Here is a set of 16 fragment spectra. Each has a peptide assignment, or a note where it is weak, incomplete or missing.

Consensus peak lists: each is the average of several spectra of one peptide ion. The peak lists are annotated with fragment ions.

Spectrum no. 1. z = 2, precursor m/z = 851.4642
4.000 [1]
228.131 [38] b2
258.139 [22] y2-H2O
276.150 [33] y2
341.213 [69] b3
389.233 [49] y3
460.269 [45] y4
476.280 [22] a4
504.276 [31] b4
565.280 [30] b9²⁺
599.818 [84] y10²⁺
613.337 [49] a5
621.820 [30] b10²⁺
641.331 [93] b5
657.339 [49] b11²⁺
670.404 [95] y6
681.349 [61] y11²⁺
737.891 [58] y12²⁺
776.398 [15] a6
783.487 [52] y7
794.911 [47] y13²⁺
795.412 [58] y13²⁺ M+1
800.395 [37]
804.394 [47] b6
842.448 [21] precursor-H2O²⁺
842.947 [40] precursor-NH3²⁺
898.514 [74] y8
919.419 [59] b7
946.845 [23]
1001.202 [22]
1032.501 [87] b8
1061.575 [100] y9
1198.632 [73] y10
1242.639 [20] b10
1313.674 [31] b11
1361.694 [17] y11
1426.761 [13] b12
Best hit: INLYHYDLPLALEK
Confidence in the match: 0.99
Alternatives: none in contention
Matched intensity: 95%
Cleavages seen: 12 of 13
Stretches of unproven order: E13-K14

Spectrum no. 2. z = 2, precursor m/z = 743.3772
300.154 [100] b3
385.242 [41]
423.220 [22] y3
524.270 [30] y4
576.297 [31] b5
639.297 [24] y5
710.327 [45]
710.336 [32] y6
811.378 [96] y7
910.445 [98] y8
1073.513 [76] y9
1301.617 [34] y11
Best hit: LADLYVTADTFEK
Confidence in the match: 0.99
Alternatives: none in contention
Matched intensity: 86%
Cleavages seen: 9 of 12
Stretches of unproven order: L1-A2, F11-K13

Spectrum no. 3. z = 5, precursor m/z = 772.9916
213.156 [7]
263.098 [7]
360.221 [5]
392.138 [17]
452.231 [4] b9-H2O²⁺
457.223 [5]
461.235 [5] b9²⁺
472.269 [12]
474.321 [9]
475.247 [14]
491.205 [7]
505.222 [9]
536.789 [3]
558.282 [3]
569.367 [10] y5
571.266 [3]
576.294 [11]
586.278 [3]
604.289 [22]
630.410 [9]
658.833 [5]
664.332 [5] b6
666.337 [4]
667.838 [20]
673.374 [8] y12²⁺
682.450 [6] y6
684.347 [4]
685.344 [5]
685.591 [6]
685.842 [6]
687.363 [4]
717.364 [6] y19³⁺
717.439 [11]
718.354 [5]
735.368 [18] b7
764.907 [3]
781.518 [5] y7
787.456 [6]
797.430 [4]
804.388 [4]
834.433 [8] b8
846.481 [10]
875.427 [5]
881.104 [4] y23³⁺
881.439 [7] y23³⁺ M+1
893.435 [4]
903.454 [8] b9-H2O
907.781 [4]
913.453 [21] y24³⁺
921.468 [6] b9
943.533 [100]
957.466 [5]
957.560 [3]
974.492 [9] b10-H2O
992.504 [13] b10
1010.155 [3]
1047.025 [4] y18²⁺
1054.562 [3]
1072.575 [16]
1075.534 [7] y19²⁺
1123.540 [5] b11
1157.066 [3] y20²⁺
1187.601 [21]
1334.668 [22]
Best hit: IQHGLDAVSAMPTNLYGPHDNFHPENSHVLPALIR
Confidence in the match: 0.90
Alternatives: none in contention
Matched intensity: 27%
Cleavages seen: 14 of 34
Stretches of unproven order: I1-D6, T13-L15, P18-H23, P24-H28, P31-R35

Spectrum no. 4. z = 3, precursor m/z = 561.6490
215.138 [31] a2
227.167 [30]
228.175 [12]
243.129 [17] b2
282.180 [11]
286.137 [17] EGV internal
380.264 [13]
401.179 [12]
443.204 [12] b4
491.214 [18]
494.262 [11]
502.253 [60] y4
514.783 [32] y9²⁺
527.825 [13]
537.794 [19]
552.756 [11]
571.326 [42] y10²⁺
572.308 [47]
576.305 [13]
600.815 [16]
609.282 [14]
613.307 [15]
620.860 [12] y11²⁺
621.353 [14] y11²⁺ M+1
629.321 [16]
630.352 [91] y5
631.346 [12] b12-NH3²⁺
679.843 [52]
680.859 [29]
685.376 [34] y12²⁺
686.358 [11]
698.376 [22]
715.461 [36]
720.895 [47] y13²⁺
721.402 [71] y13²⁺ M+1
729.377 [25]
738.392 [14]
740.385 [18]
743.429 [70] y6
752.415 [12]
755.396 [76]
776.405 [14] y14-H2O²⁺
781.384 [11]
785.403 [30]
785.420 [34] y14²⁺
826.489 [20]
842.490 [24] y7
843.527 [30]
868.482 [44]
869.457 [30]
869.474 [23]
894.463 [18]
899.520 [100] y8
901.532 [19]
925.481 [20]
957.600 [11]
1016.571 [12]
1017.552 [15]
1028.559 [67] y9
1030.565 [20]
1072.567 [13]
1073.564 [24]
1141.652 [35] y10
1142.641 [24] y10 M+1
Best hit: LEAEVLEGVLKPTER
Confidence in the match: 0.99
Alternatives: none in contention
Matched intensity: 49%
Cleavages seen: 11 of 14
Stretches of unproven order: P12-R15

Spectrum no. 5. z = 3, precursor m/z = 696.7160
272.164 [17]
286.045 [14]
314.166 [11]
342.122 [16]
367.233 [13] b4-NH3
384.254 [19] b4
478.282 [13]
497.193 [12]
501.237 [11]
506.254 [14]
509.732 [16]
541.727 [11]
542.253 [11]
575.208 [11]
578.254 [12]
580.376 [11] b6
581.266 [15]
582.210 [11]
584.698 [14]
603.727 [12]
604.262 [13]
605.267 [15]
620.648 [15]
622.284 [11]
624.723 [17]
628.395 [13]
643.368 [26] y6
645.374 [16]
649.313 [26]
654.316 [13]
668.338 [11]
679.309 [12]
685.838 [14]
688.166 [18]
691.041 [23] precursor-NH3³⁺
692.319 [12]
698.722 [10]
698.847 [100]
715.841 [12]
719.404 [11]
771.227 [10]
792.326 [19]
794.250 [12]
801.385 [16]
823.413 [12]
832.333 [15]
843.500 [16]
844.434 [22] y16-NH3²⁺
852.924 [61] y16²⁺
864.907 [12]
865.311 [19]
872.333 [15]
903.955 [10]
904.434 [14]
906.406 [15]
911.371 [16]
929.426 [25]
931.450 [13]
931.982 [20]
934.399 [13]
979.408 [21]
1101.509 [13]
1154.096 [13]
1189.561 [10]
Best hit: KVGVPVYSEGTEAKPSQIAK
Confidence in the match: 0.60
Alternatives: anything else - 0.40

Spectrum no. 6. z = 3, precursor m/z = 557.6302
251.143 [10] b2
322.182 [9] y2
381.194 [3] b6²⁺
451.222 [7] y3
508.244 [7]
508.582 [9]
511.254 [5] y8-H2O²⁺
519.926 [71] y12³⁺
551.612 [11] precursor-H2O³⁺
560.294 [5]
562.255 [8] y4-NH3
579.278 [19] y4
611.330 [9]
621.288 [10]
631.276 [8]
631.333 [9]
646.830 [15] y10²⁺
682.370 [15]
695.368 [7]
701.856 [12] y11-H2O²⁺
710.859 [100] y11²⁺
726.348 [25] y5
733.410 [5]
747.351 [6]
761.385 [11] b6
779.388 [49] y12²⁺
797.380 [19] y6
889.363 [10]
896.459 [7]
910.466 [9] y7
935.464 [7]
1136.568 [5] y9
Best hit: IHQRPELAFQEFR
Confidence in the match: 0.99
Alternatives: none in contention
Matched intensity: 77%
Cleavages seen: 10 of 12
Stretches of unproven order: P5-E6, F12-R13

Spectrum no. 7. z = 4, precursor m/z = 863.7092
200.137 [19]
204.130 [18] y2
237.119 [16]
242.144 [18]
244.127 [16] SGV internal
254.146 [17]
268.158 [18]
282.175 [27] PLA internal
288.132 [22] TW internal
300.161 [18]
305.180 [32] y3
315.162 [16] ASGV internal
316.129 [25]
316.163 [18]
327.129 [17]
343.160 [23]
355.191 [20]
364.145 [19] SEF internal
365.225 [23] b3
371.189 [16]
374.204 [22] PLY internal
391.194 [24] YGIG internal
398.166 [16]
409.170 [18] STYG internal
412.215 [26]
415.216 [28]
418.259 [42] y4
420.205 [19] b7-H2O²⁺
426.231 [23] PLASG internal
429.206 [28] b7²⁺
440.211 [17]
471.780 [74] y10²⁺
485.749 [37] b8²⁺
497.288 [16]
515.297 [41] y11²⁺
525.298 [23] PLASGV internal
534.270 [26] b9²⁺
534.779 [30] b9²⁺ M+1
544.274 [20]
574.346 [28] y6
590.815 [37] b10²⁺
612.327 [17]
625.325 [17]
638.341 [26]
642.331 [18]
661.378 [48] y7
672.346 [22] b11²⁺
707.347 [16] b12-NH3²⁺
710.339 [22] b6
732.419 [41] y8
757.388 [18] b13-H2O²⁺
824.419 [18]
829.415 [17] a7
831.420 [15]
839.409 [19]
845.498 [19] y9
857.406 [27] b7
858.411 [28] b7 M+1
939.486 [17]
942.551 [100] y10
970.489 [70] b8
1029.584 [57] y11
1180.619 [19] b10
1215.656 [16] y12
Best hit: HKVESEFLPLYSTYGIGLTTWSPLASGVLTGK
Confidence in the match: 0.99
Alternatives: none in contention
Matched intensity: 70%
Cleavages seen: 17 of 31
Stretches of unproven order: H1-V3, E4-E6, S12-T20, G27-V28, G31-K32

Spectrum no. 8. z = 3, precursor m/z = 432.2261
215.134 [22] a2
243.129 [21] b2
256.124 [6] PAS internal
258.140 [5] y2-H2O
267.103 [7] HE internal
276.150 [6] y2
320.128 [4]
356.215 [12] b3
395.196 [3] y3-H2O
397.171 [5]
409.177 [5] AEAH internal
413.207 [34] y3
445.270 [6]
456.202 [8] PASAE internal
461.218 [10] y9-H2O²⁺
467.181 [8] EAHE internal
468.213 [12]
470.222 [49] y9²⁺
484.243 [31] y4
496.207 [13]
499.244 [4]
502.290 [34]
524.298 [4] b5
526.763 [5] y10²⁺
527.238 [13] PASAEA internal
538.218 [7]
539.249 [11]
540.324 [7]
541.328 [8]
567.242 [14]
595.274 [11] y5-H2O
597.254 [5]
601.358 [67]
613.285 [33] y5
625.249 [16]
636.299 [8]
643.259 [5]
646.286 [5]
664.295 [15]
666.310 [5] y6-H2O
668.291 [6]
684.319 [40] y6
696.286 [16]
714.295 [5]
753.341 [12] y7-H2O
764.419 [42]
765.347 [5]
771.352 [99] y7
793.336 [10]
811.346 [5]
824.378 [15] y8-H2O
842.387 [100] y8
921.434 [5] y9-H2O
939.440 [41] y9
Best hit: LELPASAEAHEK
Confidence in the match: 0.99
Alternatives: none in contention
Matched intensity: 65%
Cleavages seen: 9 of 11
Stretches of unproven order: L1-E2, E11-K12

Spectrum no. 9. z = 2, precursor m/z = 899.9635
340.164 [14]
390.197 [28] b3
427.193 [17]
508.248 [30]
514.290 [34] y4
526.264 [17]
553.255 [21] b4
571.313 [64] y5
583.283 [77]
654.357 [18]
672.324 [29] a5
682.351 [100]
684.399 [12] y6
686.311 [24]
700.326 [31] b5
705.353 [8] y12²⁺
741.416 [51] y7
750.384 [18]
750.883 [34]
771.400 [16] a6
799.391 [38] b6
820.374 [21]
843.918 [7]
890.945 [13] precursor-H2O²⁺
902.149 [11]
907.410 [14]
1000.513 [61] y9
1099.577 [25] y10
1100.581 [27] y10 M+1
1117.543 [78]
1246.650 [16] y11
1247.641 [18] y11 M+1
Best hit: IFEYFVVC[Carbamidomethyl]GLGPEIR
Confidence in the match: 0.99
Alternatives: none in contention
Matched intensity: 51%
Cleavages seen: 8 of 14
Stretches of unproven order: I1-E3, V7-C8, P12-R15

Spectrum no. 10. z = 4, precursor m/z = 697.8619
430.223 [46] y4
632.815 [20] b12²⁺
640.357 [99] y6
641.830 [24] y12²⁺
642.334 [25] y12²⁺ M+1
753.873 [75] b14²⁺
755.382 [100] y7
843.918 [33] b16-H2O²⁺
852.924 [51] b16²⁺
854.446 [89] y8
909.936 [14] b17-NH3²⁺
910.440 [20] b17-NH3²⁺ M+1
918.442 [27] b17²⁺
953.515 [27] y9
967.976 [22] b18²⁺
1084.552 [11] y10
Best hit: ILHSGKPDGLMDEIPTMVVDPLPEGK
Confidence in the match: 0.90
Alternatives: none in contention
Matched intensity: 100%
Cleavages seen: 8 of 25
Stretches of unproven order: I1-D12, E13-I14, P15-T16, P21-L22, P23-K26

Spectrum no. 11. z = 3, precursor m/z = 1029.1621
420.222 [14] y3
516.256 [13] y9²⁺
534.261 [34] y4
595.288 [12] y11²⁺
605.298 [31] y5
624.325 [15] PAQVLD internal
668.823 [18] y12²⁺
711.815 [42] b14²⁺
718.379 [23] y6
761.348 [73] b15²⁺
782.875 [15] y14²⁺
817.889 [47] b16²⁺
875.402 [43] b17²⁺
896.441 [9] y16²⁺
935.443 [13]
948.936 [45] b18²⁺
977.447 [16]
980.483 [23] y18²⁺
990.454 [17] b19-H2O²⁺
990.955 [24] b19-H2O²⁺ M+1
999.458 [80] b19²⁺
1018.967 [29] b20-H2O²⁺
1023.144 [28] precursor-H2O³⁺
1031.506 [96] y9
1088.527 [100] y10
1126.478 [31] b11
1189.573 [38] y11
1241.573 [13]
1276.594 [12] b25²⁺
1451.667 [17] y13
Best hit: GVAADLSHC[Carbamidomethyl]NTPAQVLDFTGPSELANC[Carbamidomethyl]LK
Confidence in the match: 0.90
Alternatives: none in contention
Matched intensity: 96%
Cleavages seen: 13 of 28
Stretches of unproven order: G1-T11, P12-A13, P21-E23, C27-K29

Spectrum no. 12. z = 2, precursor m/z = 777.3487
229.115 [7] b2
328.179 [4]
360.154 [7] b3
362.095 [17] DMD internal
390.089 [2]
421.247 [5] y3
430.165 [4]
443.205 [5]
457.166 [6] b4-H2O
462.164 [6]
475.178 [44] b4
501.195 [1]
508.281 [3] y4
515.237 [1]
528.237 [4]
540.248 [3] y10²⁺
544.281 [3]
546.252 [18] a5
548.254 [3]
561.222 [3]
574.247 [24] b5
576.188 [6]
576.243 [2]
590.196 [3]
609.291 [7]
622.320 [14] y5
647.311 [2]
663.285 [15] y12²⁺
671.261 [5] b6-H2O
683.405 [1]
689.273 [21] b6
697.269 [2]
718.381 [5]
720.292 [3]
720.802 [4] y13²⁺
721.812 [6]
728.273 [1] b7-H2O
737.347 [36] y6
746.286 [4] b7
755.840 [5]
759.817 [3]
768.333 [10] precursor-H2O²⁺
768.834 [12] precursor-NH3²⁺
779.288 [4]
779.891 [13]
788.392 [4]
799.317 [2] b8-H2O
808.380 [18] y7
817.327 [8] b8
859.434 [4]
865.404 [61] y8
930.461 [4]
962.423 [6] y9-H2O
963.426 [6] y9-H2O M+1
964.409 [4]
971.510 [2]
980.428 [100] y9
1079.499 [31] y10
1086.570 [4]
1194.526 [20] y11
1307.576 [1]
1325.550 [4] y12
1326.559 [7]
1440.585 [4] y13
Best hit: LDMDVDGADNSFVR
Confidence in the match: 0.99
Alternatives: none in contention
Matched intensity: 80%
Cleavages seen: 11 of 13
Stretches of unproven order: F12-R14

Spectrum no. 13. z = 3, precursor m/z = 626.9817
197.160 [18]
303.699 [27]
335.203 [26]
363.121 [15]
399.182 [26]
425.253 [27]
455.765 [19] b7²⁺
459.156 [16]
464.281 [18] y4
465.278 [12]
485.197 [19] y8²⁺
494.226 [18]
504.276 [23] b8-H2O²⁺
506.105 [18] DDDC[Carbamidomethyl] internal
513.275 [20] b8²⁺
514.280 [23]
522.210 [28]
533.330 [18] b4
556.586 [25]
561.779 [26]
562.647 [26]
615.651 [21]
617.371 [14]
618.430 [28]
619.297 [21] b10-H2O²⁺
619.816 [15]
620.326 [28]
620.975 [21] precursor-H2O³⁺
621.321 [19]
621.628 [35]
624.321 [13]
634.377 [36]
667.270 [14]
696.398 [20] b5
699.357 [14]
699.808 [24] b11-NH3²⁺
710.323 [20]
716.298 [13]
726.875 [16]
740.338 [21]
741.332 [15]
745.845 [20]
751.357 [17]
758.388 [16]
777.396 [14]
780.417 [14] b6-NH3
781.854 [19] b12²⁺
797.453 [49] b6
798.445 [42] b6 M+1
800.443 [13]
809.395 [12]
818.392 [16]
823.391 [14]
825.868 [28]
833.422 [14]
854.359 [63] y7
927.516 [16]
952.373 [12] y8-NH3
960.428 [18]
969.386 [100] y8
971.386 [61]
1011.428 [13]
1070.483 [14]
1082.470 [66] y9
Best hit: KKYIYTIDDDC[Carbamidomethyl]FVAK
Confidence in the match: 0.99
Alternatives: none in contention
Matched intensity: 39%
Cleavages seen: 7 of 14
Taxon: Zea mays
Stretches of unproven order: K1-I4, D9-C11, V13-K15

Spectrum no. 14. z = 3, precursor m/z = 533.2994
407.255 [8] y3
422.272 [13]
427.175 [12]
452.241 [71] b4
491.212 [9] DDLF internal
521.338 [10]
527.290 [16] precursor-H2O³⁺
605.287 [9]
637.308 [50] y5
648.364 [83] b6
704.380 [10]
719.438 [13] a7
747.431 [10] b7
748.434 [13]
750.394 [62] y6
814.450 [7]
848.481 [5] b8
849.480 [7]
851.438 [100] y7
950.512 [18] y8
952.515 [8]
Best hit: KPEPPVVTLDDLFK
Confidence in the match: 0.90
Alternatives: none in contention
Matched intensity: 83%
Cleavages seen: 6 of 13
Stretches of unproven order: K1-P4, P5-V6, L12-K14

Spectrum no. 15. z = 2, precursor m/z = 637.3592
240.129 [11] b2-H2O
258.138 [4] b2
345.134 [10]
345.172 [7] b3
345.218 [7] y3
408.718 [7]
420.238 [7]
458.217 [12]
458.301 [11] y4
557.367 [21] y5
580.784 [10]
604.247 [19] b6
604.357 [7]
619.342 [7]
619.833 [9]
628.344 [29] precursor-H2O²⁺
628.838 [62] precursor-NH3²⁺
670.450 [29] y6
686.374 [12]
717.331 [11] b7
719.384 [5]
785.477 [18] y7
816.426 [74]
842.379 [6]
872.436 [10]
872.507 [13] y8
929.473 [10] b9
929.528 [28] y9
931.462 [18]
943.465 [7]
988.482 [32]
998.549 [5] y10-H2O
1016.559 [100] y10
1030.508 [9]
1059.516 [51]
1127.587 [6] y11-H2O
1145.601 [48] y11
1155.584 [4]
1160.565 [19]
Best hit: KESGSDIVIVAR
Confidence in the match: 0.99
Alternatives: none in contention
Matched intensity: 58%
Cleavages seen: 9 of 11
Stretches of unproven order: V10-R12

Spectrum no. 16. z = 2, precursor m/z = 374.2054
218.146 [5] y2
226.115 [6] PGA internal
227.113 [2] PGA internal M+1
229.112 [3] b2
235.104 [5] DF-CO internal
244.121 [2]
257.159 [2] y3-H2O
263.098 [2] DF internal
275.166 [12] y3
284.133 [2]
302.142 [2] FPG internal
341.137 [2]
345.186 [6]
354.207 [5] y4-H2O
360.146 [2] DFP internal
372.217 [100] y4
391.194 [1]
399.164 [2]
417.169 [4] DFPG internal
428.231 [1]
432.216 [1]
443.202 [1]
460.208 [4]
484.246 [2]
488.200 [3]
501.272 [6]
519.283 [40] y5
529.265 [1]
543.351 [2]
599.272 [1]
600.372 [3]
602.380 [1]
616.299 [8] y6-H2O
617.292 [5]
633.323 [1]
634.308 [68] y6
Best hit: IDFPGAK
Confidence in the match: 0.99
Alternatives: none in contention
Matched intensity: 84%
Cleavages seen: 5 of 6
Stretches of unproven order: A6-K7

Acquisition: Sample source (organism): Zea mays. Frag. method: CID.